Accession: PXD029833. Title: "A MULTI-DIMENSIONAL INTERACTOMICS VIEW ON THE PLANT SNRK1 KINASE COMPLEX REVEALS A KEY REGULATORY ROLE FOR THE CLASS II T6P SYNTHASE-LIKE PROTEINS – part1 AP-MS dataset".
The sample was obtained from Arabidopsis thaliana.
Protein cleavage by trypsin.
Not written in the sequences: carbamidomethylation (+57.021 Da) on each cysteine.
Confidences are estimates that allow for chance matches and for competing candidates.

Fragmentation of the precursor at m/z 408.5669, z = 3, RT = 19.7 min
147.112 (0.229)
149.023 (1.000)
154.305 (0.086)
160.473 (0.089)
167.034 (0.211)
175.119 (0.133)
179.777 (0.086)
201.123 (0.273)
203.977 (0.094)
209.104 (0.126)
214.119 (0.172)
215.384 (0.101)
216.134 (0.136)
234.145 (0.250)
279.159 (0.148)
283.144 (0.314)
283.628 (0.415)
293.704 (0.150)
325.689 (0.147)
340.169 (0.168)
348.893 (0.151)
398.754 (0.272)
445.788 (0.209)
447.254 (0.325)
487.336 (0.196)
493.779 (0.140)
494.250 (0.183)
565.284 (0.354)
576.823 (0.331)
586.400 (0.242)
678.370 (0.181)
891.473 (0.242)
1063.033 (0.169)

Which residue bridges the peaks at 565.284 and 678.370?
The spacing of 113.086 matches leucine or isoleucine (L/I), whose residue mass is 113.084.

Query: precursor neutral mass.
Neutral mass: 1222.679 Da; formula: (m/z − 1.00728) × 3.

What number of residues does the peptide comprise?
The peptide has 11 residues.

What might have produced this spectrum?
  AHRAEIVNVSK (very high)

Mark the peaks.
{"147.112": "y1", "234.145": "y2", "447.254": "y4", "576.823": "y10^2", "209.104": "b2", "565.284": "b5", "283.144": "b5^2", "678.370": "b6", "891.473": "b8", "216.134": "y2-H2O"}

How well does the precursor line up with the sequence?
Calc. m/z 408.5667, error +0.5 ppm.